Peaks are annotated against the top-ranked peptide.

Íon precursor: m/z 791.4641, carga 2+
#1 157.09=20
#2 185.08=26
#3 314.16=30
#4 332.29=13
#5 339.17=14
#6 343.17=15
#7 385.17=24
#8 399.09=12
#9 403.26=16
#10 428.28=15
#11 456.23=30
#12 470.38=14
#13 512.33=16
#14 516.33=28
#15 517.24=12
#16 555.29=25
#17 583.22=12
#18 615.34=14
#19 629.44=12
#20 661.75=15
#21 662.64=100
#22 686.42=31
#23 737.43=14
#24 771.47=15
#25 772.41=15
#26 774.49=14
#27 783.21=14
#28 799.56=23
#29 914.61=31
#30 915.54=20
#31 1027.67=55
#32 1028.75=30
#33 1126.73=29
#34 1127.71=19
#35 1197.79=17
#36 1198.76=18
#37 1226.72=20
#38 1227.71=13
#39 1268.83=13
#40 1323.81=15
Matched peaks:
mz,ion
332.29,y3
403.26,y4
516.33,y5
629.44,y6
686.42,y7
799.56,y8
914.61,y9
1027.67,y10
1126.73,y11
1197.79,y12
1268.83,y13
185.08,b2
314.16,b3
385.17,b4
456.23,b5
555.29,b6
157.09,a2
428.28,a5
517.24,y5 isotope
915.54,y9 isotope
1028.75,y10 isotope
1127.71,y11 isotope
Candidate: ALEAAVIDLGIIAGQK (prob. 99%)
PTMs: none | Chemical formula: C71H124N18O22 | Theoretical neutral mass: 1580.9138 Da | Explained intensity: 60% | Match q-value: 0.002

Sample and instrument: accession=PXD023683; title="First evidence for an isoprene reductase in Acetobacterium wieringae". Sample details: organism: enrichment culture (Acetobacterium wieringae and Comamonas sp.); material: cells; medium: H2/bicarbonate minimal medium; treatment: isoprene; time: 10 days. Protease used: trypsin. Instrument used: Orbitrap Fusion Lumos. Fragmentation used: HCD. MS2 resolution: low (0.5 m/z tolerance).